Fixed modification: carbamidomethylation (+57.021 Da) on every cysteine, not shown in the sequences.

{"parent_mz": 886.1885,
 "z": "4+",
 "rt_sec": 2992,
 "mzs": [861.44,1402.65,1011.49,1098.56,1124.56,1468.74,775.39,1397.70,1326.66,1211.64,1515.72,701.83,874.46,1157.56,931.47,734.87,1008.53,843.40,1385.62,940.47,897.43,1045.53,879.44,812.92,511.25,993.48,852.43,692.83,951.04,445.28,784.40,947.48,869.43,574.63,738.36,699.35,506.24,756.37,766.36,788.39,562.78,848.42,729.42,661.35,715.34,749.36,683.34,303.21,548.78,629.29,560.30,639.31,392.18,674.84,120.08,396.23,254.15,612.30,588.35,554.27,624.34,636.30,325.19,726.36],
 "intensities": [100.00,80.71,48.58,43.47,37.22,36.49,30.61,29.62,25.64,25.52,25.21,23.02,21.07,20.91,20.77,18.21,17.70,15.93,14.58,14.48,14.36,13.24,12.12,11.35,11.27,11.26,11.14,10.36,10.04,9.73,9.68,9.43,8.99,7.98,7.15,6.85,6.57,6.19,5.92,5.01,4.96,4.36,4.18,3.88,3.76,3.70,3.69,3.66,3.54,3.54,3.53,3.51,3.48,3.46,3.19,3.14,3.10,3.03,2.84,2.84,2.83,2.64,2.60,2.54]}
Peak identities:
861.44 y17^2
1402.65 b12
1098.56 y10
1124.56 b10
1468.74 y14
775.39 y7
1397.70 y13
1326.66 y12
1211.64 y11
1515.72 b13
701.83 b12^2
874.46 y8
1157.56 b22-17^2
931.47 y19-18^2
734.87 y14^2
1385.62 b12-17
940.47 y19^2
897.43 b8
812.92 y16^2
511.25 internal PGVAAD
852.43 y17-18^2
692.83 b12-18^2
445.28 y4
784.40 y15^2
869.43 a8
574.63 y17^3
699.35 y13^2
506.24 b9^2
562.78 b10^2
661.35 y6
749.36 b13-18^2
560.30 y5
392.18 internal LYD
120.08 imm. F
396.23 internal PGVAA
254.15 internal PGV
554.27 b10-17^2
325.19 internal PGVA
726.36 y14-17^2
First choice: MNSQVSHLNLYDLFGTPGVAADISHVNTN[+0.9840]AQVK (confidence 98%)
Modified residues: deamidation on N29 | Intensity explained: 77% | Cleavages seen: 19 of 32 | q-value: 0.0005 | Order not shown by the fragments: M1-L8, Y11-D12, G15-T16, S24-H25, A30-K33

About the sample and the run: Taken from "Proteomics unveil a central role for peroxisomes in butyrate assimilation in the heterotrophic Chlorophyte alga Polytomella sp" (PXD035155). The sample under study is from Polytomella sp. SAG 198.80. Recorded for this sample: strain: SAG 198.80; material: cells; medium: HBP medium with butyrate (1 gC/L); time: exponential growth phase. enzyme=trypsin. Spectra were acquired on Q Exactive HF.